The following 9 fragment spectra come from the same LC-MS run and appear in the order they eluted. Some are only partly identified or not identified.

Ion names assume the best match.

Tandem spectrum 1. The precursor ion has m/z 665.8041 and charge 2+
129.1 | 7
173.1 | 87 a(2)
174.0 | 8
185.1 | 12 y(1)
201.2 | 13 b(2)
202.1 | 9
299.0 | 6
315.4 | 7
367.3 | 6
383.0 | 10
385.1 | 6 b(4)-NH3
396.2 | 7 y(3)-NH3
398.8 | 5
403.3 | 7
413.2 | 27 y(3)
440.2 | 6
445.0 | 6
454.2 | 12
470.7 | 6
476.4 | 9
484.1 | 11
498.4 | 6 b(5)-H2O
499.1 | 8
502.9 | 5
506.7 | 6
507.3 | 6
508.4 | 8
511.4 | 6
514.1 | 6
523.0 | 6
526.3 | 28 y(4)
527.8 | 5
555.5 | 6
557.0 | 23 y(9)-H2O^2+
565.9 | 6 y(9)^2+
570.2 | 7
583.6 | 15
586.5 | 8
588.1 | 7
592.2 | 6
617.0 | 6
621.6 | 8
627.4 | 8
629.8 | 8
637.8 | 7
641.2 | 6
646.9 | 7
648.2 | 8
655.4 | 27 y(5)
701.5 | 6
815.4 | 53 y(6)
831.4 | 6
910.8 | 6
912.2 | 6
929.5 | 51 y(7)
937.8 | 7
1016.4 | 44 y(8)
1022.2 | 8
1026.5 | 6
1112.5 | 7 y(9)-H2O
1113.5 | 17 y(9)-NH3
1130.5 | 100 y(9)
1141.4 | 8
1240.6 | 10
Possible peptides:
  TVNSNC(cam)EINNR(+10) (0.99)

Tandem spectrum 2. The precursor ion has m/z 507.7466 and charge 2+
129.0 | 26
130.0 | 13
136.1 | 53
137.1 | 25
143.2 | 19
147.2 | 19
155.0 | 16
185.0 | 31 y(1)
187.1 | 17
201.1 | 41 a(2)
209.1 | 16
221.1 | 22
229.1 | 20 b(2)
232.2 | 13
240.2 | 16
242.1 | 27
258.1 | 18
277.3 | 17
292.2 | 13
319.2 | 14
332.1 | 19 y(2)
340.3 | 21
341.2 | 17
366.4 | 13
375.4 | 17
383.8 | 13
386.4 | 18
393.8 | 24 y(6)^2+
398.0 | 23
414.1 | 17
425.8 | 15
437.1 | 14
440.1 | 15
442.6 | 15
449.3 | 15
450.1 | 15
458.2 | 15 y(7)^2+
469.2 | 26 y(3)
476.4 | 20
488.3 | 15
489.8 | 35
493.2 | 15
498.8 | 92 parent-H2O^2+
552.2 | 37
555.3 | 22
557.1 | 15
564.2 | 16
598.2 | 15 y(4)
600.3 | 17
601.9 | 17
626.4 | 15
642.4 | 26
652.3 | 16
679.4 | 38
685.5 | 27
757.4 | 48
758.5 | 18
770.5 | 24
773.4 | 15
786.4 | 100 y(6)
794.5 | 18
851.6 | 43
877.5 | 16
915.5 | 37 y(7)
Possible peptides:
  VETSEHFR(+10) (0.99)

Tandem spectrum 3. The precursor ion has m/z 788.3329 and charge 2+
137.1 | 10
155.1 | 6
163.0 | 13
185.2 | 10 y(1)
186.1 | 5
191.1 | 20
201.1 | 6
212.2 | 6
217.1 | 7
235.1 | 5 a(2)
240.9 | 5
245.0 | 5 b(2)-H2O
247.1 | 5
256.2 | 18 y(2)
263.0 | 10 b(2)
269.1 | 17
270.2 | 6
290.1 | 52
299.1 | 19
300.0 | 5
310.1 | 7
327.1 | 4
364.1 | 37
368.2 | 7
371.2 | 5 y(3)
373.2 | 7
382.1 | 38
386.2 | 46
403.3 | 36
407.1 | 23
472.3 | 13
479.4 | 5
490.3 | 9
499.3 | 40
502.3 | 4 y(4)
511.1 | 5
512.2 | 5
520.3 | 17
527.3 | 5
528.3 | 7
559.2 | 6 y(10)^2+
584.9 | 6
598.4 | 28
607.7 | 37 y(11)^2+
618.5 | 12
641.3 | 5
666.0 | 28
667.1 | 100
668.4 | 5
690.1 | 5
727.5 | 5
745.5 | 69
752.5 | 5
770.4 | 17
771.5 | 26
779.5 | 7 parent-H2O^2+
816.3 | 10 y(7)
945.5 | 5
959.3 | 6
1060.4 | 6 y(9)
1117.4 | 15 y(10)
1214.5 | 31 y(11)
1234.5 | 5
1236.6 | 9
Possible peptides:
  FDVPGDENAEMDAR(+10) (0.98)

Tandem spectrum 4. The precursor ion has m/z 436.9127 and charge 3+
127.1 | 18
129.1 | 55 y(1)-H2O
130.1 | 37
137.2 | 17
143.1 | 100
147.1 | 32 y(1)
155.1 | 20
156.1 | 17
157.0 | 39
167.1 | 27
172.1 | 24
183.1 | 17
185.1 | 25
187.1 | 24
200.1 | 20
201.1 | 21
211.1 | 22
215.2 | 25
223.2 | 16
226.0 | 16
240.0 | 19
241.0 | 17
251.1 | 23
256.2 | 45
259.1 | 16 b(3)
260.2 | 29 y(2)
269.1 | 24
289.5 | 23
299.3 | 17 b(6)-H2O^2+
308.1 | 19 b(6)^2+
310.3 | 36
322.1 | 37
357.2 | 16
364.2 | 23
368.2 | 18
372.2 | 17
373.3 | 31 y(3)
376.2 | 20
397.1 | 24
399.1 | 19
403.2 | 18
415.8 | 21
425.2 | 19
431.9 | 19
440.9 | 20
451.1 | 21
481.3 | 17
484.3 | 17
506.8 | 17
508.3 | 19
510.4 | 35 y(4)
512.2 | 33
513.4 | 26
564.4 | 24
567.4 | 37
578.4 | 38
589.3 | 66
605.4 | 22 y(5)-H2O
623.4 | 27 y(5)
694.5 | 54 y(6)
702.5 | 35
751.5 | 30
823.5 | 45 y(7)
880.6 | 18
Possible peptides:
  (cam)-GSGNLEAIHIIK (0.55)
  GSGNLEAIH(cam)IIK (0.10)
  GSGNLE(cam)AIHIIK (0.05)
Same sequence; the site is what is uncertain.

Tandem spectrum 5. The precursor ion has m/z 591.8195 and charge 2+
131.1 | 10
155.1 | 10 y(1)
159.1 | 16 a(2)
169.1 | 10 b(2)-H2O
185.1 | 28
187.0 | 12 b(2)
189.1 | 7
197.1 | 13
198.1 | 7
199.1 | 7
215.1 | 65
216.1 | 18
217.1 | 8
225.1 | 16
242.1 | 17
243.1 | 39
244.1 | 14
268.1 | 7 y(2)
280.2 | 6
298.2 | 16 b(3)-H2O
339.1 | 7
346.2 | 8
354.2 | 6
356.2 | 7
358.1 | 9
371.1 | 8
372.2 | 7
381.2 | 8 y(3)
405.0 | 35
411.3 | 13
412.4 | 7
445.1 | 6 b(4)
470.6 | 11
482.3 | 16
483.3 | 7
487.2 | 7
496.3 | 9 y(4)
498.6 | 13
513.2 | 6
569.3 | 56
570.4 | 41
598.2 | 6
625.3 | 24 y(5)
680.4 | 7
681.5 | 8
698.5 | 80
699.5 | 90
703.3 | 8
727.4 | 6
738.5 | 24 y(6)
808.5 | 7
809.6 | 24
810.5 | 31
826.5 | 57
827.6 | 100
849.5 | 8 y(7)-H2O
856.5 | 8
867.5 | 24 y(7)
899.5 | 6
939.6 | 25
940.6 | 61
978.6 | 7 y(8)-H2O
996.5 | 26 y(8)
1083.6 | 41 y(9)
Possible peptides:
  VSEEIEDIIK(+8) (0.99)

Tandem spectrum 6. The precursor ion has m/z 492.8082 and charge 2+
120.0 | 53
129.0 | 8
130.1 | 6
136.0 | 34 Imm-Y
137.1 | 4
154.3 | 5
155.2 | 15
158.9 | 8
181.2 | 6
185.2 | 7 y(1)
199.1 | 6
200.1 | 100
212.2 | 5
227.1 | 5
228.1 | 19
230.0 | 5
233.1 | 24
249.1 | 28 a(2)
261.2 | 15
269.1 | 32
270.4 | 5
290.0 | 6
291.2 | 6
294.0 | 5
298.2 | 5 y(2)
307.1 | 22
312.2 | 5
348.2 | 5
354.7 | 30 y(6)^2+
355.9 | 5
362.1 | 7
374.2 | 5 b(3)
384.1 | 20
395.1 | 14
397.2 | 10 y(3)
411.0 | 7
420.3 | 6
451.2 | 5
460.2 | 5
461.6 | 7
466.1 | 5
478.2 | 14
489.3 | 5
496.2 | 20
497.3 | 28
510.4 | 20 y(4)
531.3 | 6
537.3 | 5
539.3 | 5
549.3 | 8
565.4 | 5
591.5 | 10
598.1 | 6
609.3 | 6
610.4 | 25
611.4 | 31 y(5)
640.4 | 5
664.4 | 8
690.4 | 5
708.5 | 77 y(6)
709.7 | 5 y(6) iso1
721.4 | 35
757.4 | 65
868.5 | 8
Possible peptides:
  LYPTLVIR(+10) (0.99)

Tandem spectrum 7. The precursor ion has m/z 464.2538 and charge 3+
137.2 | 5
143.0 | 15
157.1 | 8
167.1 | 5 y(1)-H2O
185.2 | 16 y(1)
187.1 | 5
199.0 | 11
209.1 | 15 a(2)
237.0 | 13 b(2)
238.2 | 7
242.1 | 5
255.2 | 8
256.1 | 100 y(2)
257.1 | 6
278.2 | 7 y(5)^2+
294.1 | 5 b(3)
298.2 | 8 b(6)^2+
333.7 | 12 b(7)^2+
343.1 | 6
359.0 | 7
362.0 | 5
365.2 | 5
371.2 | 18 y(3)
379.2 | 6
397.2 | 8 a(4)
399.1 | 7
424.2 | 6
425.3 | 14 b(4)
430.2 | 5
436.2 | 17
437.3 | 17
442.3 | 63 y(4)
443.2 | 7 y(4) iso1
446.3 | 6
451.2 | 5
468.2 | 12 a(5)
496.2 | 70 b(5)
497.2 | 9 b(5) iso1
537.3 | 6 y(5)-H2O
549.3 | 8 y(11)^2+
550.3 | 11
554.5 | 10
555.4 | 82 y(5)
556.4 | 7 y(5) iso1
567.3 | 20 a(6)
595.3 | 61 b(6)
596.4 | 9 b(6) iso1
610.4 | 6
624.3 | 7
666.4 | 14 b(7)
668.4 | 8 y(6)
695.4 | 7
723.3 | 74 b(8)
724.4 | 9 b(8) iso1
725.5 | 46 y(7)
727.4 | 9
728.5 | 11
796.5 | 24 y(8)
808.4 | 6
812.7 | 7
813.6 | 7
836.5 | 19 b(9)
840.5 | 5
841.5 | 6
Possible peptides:
  HVGMAVAGLLADAR(+10) (0.99)

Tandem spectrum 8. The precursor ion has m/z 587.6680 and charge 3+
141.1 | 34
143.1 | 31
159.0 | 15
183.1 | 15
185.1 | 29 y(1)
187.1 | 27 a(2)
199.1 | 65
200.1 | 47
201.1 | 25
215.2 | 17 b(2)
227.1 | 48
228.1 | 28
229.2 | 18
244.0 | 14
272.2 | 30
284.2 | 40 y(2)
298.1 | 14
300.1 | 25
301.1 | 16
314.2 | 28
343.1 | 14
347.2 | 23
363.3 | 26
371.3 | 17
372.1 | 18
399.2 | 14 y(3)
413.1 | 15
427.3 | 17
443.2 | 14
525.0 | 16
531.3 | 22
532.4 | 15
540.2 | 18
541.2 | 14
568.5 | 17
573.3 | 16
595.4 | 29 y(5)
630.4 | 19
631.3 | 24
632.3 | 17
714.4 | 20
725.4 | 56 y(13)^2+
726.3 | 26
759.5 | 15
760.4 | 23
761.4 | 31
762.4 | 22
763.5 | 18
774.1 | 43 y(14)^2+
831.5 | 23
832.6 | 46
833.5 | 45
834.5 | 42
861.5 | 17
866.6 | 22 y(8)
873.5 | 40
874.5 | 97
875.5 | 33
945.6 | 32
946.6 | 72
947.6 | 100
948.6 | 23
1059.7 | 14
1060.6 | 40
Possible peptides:
  LTPLGYHLASLPVDVR(+10) (0.99)

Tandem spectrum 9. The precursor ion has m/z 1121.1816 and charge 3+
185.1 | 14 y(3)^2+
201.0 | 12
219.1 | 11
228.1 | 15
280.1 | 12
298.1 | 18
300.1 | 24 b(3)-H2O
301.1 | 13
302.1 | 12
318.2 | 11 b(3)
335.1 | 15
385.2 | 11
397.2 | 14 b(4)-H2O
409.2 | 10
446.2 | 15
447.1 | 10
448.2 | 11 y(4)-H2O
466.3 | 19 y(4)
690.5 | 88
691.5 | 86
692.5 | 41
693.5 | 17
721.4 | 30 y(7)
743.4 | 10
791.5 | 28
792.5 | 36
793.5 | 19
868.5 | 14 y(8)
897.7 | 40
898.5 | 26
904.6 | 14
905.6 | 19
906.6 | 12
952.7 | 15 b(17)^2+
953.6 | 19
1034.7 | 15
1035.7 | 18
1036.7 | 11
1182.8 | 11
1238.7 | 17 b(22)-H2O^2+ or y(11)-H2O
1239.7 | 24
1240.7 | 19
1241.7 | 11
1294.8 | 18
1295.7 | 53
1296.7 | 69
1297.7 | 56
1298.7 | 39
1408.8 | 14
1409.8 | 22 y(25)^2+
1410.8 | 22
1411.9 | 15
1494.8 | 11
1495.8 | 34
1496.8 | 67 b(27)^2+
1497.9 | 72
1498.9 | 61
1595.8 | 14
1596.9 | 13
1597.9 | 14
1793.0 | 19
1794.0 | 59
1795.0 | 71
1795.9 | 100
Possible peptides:
  IGFPETTEEELEEIASENSDC(cam)IFPSAPDVK(+8) (0.90)

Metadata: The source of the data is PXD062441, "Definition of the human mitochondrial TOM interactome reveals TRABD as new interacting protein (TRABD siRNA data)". Sample species: Homo sapiens. The sample: strain: HEK293 Flp-In T-REx; material: whole cell lysate; medium: SILAC DMEM high glucose with 10% dialyzed FBS; time: 72 h after siRNA transfection; silac mix: TRABD siRNA versus non-targeting siRNA. The proteins were cleaved with trypsin. Instrument: Orbitrap Ascend; fragmentation: HCD. Fragment tolerance: 0.5 m/z.